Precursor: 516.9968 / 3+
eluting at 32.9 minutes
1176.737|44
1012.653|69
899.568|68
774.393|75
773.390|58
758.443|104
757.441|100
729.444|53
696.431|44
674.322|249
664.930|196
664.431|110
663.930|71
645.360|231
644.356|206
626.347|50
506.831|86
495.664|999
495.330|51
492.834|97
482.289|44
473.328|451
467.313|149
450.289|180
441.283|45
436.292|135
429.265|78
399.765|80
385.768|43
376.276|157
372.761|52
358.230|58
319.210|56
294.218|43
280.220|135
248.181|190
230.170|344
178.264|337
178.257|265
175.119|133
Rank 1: [TMT6plex]-K[TMT6plex]M[Oxidation]QTIPK[TMT6plex] - very likely
Formula: C61[13C]12H128N13[15N]3O17S
Cleavages seen: 4 of 6
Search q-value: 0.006
Measured neutral mass: 1547.969 Da
Order not fixed by the main ion series: M2-T4
Peak annotations:
| m/z | ion |
|---|---|
| 495.664 | precursor-CH4SO+++ |
| 473.328 | y2+ |
| 230.170 | cleaved tag |
| 376.276 | y1+ |
| 1012.653 | b5-CH4SO+ |
| 899.568 | b4-CH4SO+ |
| 482.289 | b4++ |
| 294.218 | b1++ |

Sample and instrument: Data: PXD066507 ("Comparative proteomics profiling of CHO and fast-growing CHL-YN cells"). The sample was obtained from Cricetulus griseus. Recorded for this sample: tmt channels: CHO-K1-IgG cells, CHL-YN-IgG cells, lung tissue (triplicates); fraction: 23. Digested with trypsin. MS instrument: Orbitrap Fusion Lumos | fragmentation: HCD.